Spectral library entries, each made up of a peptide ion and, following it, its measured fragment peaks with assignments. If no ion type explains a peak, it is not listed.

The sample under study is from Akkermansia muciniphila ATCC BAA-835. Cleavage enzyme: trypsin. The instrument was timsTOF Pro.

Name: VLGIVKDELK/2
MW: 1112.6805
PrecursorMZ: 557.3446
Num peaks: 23
245.076 1 internal DE
260.198 4 y2
270.179 8 b3
355.268 6 a4
371.227 2 y3-H2O
383.264 3 b4
389.239 4 y3
422.760 4 y7^2
472.239 3 internal VKDE
486.253 7 y4-H2O
504.264 13 y4
548.339 1 p-H2O^2
614.349 4 y5-H2O
632.359 21 y5
725.451 4 b7
731.428 35 y6
844.514 10 y7
854.497 10 b8
883.520 4 y8-H2O
901.533 87 y8
967.581 3 b9
1014.618 40 y9
1113.684 100 p
Conf.: confident, 99%

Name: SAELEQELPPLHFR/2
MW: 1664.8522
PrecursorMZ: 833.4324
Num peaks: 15
288.119 3 b3
401.200 4 b4
459.250 10 y3
512.236 4 b5-H2O
658.299 2 b6
669.382 3 y5
689.875 4 y11^2
749.406 2 y6-NH3
766.431 32 y6
787.339 9 b7
789.912 3 y13^2
879.525 5 y7
1008.552 2 y8
1136.620 5 y9
1665.857 100 p
Conf.: confident, 99%

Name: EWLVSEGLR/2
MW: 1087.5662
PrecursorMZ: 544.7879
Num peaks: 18
288.135 15 a2
288.204 1 y2
298.116 11 b2-H2O
316.128 16 b2
328.193 2 y3-NH3
345.223 10 y3
411.203 15 b3-H2O
429.213 10 b3
474.264 8 y4
510.268 1 b4-H2O
528.278 3 b4
561.297 100 y5
597.302 1 b5-H2O
642.356 4 y6-H2O
660.364 85 y6
755.432 2 y7-H2O
773.448 70 y7
1088.570 3 p
Conf.: confident, 99%

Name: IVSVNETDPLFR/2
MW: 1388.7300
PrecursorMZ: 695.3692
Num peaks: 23
282.182 20 b3-H2O
300.190 7 b3
322.184 8 y2
399.258 12 b4
430.190 8 internal SVNE
496.249 7 y8^2
513.302 8 b5
532.323 87 y4
625.315 9 b6-NH3
638.833 9 y11^2
642.336 7 b6
647.348 28 y5
686.362 15 p-H2O^2
748.396 39 y6
859.428 6 y7-H2O
877.433 28 y7
973.467 10 y8-H2O
991.480 76 y8
1072.531 6 y9-H2O
1090.551 27 y9
1159.580 8 y10-H2O
1177.583 63 y10
1389.731 100 p
Conf.: confident, 99%

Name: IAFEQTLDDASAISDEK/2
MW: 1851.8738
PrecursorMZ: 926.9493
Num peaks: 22
332.194 4 b3
405.174 7 internal FEQ
461.239 12 b4
478.211 47 y4
561.299 4 a5
589.296 27 b5
662.331 12 y6
672.330 7 b6-H2O
673.308 5 b6-NH3
687.820 6 y13-H2O^2
690.338 20 b6
696.819 5 y13^2
749.362 18 y7
761.351 4 y14^2
785.411 11 b7-H2O
803.426 6 b7
820.397 15 y8
1050.455 19 y10
1163.548 5 y11
1650.740 10 y15-H2O
1668.751 30 y15
1852.873 100 p
Conf.: fairly confident, 90%

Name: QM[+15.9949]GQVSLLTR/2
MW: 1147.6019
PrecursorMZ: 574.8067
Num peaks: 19
259.073 12 b2-NH3
276.100 5 b2
276.165 8 y2
333.126 14 b3
389.252 17 y3
443.167 4 b4-H2O
444.152 27 b4-NH3
502.335 18 y4
510.780 3 y9^2
543.217 9 b5-NH3
589.365 100 y5
630.258 3 b6-NH3
688.433 47 y6
799.475 4 y7-NH3
816.491 7 y7
856.486 14 y8-NH3
873.452 3 b8
873.509 54 y8
1148.607 74 p
Conf.: confident, 99%